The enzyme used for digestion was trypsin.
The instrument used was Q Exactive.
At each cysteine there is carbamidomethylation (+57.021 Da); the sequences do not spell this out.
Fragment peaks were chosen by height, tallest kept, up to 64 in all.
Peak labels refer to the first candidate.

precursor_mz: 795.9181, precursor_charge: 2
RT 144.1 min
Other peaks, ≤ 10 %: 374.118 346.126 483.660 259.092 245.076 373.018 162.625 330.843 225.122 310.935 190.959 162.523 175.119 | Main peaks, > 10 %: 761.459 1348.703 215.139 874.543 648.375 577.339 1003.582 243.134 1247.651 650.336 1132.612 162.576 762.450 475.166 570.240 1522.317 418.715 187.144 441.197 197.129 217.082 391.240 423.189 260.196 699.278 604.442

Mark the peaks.
y2: 260.20
y3: 391.24
y5: 577.34
y6: 648.38
y7: 761.46
y8: 874.54
y9: 1003.58
y11: 1247.65
y12: 1348.70
b2: 243.13
b2-H2O: 225.12
b4-H2O: 441.20
b5-H2O: 570.24
b6-H2O: 699.28
a2: 215.14
int(TD): 217.08
int(DE): 245.08
int(EE): 259.09
int(TDE): 346.13
int(DEE): 374.12
int(TDEE): 475.17

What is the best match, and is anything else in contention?
* ELTDEEILASVMIK (firm)

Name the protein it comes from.
WD repeat-containing protein 44 (LOC113076767, A0A6P6N7Q6, Carassius auratus), residues 337 to 350.

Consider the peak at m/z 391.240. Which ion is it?
Peak m/z 391.240 -> y3: the last 3 residues (MIK), charge 1+.

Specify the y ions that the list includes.
y2, y3, y5, y6, y7, y8, y9, y11 and y12.

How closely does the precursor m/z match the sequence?
Theoretical m/z = 795.9184, thus error = -0.4 ppm.